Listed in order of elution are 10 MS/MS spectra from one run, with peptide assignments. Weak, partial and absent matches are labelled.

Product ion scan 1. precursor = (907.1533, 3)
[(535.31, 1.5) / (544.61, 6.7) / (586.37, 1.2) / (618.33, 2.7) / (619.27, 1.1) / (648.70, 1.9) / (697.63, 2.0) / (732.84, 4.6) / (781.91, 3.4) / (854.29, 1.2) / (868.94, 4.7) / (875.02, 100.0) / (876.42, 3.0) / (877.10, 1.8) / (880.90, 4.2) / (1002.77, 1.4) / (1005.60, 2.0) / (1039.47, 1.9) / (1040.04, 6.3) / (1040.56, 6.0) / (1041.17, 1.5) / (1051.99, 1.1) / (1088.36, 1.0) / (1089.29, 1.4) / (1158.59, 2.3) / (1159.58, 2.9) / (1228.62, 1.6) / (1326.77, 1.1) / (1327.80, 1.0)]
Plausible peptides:
#1 (tmt)-SETAPAETAAPAPVEK(tmt)S(ph)PAK(tmt) [probable]
Molecular formula: C108[13C]12H199N25[15N]3O40P | Residues the ladder does not order: S1-A4, P5-A10, P11-A12, P13-K20
Labelled peaks:
618.33 → b4
619.27 → b4+i
697.63 → y8^2
781.91 → y10^2
1040.04 → b17-98^2
1158.59 → b10
1326.77 → b12
1327.80 → b12+i

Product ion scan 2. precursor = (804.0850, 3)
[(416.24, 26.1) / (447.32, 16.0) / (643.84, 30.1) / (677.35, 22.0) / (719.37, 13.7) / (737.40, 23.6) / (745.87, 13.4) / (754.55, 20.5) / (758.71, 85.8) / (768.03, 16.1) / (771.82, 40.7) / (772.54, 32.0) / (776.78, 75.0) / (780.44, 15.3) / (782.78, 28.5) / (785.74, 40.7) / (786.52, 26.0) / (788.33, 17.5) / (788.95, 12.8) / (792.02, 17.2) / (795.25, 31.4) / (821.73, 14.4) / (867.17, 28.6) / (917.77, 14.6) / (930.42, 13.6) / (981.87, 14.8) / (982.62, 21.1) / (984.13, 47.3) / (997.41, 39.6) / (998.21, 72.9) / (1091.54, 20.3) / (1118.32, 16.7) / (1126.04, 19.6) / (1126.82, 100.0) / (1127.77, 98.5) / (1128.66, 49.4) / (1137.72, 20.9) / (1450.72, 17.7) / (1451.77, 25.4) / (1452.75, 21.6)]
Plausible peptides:
#1 (tmt)-GEPESEAK(tmt)GEMETEAK(tmt) selected as M+1 [likely]
Labelled peaks:
416.24 → b2
447.32 → y2
643.84 → b8^2
677.35 → y4
776.78 → y10^2
788.33 → y5-18
867.17 → b12^2
917.77 → b13^2
981.87 → b14^2
997.41 → y14^2

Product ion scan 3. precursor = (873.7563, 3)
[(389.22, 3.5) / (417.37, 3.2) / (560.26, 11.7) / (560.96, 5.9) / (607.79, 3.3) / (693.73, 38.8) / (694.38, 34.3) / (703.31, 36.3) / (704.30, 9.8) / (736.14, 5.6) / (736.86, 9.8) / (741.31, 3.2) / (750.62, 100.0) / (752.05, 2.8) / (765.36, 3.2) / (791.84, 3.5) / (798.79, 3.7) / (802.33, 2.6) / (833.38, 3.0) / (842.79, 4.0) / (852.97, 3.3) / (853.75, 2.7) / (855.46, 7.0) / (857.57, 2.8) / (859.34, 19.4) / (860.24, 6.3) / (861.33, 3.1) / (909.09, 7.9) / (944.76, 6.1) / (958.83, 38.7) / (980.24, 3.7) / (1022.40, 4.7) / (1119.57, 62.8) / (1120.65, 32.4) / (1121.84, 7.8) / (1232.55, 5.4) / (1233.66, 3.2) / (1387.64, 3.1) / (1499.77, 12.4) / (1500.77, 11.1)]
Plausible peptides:
#1 (tmt)-IYHSEPEEGDIPYGVPQDSTR selected as M+1 [probable]
Molecular formula: C112[13C]4H173N28[15N]O40 | Residues the ladder does not order: I1-S4, E5-D10, Y13-G14, P16-R21
Labelled peaks:
560.26 → y10^2
693.73 → b10^2
703.31 → y6
704.30 → y6+i
741.31 → b11-18^2
750.62 → b11^2
798.79 → b12^2
802.33 → y7
859.34 → y8 or b5
909.09 → b14^2
944.76 → y17^2
958.83 → b15^2
1022.40 → y9
1119.57 → y10
1120.65 → y10+i
1232.55 → y11
1233.66 → y11+i
1387.64 → y13-17
1499.77 → b11
1500.77 → b11+i

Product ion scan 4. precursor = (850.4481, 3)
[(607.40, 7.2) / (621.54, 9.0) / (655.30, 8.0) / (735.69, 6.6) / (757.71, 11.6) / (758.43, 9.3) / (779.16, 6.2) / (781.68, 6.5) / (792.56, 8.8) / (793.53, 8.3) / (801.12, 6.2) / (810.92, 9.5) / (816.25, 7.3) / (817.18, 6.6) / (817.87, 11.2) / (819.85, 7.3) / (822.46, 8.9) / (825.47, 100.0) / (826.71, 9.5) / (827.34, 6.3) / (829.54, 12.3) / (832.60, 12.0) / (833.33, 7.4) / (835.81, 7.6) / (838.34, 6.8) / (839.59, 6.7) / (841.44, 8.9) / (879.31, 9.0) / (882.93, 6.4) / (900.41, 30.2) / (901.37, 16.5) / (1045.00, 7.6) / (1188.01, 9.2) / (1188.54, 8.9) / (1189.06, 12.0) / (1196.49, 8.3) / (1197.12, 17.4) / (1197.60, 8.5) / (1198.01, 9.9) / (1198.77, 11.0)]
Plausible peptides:
#1 (tmt)-GAEGLQDSPRPPAPLQLNSSER selected as M+1 [unlikely]
#2 (tmt)-GAEGLQDSPRPPAPLQLN(deam)SSER [unlikely]
Labelled peaks, taking the likeliest candidate:
781.68 → y14^2
833.33 → y7
900.41 → b7
901.37 → b7+i
1188.01 → b21^2

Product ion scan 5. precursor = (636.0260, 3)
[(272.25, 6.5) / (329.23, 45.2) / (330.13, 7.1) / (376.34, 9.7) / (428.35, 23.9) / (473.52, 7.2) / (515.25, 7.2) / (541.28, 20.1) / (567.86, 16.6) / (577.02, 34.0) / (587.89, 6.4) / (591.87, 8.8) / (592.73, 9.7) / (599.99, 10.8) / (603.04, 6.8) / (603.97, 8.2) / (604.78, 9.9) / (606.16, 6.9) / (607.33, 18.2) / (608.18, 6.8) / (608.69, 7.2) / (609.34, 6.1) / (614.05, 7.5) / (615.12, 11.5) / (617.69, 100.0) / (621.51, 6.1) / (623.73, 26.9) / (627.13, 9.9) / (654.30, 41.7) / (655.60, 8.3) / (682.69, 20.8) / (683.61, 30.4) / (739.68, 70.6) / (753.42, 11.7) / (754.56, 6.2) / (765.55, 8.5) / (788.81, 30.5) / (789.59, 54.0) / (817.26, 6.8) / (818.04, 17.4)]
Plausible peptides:
#1 (tmt)-TAIYGESNSVLIVGPR selected as M+1 [confident]
Molecular formula: C82[13C]4H142N21[15N]O26 | Residues the ladder does not order: T1-I3, Y4-S9, P15-R16
Labelled peaks:
272.25 → y2
329.23 → y3
428.35 → y4
515.25 → b3
541.28 → y5
567.86 → b9-18^2
577.02 → b9^2
654.30 → y6
682.69 → b11^2
739.68 → b12^2
753.42 → y7
754.56 → y7+i
788.81 → b13^2

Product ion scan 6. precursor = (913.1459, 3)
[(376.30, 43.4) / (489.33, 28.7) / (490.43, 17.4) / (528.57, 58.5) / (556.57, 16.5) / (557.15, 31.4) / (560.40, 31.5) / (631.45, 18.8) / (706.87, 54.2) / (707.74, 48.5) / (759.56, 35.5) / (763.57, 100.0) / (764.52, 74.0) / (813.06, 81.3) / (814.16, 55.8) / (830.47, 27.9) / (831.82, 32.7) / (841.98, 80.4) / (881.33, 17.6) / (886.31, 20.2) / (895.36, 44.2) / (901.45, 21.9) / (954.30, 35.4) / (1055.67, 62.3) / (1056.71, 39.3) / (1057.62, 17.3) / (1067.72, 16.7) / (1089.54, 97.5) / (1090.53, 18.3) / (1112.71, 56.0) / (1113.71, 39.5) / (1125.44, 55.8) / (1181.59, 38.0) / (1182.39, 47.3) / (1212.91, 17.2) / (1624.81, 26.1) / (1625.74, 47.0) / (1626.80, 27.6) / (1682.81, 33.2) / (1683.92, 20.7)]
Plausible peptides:
#1 (tmt)-C(cam)FC(cam)VEC(cam)VDLLVGPGAAQAAIK(tmt) selected as M+1 [probable]
Molecular formula: C114[13C]8H200N28[15N]2O34S3 | Residues the ladder does not order: C1-L10, P13-G14
Labelled peaks:
376.30 → y1
489.33 → y2
528.57 → y9^2
557.15 → y10^2
560.40 → y3
631.45 → y4
759.56 → y5
763.57 → b10^2
813.06 → b11^2
830.47 → y6
881.33 → b13-18^2 or b13-17^2
901.45 → y7
954.30 → b15^2
1055.67 → y9
1056.71 → y9+i
1112.71 → y10
1113.71 → y10+i
1624.81 → b11

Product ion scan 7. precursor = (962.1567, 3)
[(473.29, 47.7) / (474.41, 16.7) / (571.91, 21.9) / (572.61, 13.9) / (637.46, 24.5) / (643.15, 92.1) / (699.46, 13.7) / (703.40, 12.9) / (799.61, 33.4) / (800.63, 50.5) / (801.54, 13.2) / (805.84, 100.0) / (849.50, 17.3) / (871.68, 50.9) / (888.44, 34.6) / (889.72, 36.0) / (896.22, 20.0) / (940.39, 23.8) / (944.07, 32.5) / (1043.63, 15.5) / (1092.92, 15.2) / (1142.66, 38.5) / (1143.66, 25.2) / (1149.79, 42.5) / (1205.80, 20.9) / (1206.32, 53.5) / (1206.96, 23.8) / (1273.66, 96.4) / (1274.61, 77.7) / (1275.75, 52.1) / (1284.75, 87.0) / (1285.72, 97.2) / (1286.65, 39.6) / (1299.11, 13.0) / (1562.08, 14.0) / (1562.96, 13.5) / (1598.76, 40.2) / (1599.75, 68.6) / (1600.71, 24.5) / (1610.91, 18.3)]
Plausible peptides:
#1 (tmt)-WPTGNDLEMPDIPWLSVDEGILR selected as M+2 [probable]
Molecular formula: C128[13C]4H201N30[15N]O39S | Residues the ladder does not order: W1-E8, P10-D11, P13-L15, S16-R23
Labelled peaks:
571.91 → b8^2
637.46 → b9^2
643.15 → y11^2
699.46 → y12^2
805.84 → y14^2
888.44 → y8
1142.66 → b8
1143.66 → b8+i
1273.66 → b9
1274.61 → b9+i
1284.75 → y11
1598.76 → b12

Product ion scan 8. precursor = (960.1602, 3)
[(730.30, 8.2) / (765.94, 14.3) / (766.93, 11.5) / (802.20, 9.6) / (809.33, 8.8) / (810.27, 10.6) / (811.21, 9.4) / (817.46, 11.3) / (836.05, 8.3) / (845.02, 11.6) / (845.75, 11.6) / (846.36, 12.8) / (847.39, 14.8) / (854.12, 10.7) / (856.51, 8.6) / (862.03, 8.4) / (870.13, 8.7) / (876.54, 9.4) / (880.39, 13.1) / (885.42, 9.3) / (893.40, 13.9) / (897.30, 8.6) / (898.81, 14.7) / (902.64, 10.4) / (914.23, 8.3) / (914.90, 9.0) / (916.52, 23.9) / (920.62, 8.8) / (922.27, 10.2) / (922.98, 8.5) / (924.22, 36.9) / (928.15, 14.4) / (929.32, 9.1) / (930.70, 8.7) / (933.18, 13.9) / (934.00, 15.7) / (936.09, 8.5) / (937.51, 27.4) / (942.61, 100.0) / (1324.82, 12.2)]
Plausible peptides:
#1 (tmt)-PSVLGSMMVASTSAAASLQEALENAGR selected as M+1 [possible]
Labelled peaks:
730.30 → y7

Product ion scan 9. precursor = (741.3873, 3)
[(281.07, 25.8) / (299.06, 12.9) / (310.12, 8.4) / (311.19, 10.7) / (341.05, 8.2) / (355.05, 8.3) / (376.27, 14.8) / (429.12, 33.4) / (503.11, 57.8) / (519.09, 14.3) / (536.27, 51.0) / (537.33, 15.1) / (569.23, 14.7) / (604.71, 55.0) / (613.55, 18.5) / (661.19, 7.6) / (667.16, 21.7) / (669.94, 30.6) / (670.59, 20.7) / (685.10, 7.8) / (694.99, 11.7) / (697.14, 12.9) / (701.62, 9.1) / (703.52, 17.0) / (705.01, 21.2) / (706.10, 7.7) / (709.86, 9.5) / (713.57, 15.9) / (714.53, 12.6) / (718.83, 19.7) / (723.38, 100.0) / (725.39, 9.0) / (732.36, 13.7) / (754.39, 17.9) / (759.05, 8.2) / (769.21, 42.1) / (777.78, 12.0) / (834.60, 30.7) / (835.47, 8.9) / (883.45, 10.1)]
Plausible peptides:
#1 (tmt)-M(ox)VVTFLMSALESMC(cam)K(tmt) selected as M+1 [possible]
#2 (tmt)-MVVTFLM(ox)SALESMC(cam)K(tmt) selected as M+1 [unlikely]
Labelled peaks, taking the likeliest candidate:
376.27 → y1
536.27 → y2
537.33 → y2+i
613.55 → b9^2
667.16 → y3
669.94 → b10^2
725.39 → b11-18^2
754.39 → y4
769.21 → b12-18^2
777.78 → b12^2
834.60 → b13-18^2
883.45 → y5

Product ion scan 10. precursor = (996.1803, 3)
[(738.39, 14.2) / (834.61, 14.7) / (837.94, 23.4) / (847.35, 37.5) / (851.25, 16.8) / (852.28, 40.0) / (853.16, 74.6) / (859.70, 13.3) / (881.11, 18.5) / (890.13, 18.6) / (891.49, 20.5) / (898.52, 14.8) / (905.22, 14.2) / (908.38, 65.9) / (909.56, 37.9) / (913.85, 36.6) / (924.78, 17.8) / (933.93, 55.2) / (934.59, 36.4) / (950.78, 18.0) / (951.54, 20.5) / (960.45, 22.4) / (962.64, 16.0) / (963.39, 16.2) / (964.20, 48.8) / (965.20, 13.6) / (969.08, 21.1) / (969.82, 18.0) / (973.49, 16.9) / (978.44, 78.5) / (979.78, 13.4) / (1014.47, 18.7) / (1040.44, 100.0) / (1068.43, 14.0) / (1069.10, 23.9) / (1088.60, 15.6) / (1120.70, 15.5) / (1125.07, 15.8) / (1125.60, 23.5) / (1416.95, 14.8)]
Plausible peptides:
#1 (tmt)-FQSAAIGALQEASEAYLVGLFEDTNL [probable]
Molecular formula: C132[13C]4H209N30[15N]O44 | Cleavage: one end was not made by the enzyme | Residues the ladder does not order: F1-I6, G7-L9, Q10-A12, S13-A15, L17-V18, F21-L26
Labelled peaks:
738.39 → y6
847.35 → b6
851.25 → y7
852.28 → b15^2
891.49 → y8-17
908.38 → y8
909.56 → y8+i
933.93 → b16^2
1040.44 → b18^2
1068.43 → b19^2
1088.60 → b9
1120.70 → y10
1125.60 → b20^2
1416.95 → b12

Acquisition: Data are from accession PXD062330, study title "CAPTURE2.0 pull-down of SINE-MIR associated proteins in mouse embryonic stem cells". Sample: Mus musculus. CAPTURE2.0 biotin pull-down eluates digested on S-Trap micro columns, TMTsixplex labelled and pooled; nanoLC on ACQUITY BEH C18 column coupled to Orbitrap Eclipse Tribrid, LC-MS/MS. Conditions of this sample: strain: embryonic stem cells; material: cells; extract: CAPTURE2.0 biotin pull-down (biotinylated dCas9 with MIR-targeting sgRNAs). Cleaved with trypsin. Acquisition details: instrument Orbitrap Eclipse, fragmentation CID. MS2 resolution: low (0.5 m/z tolerance).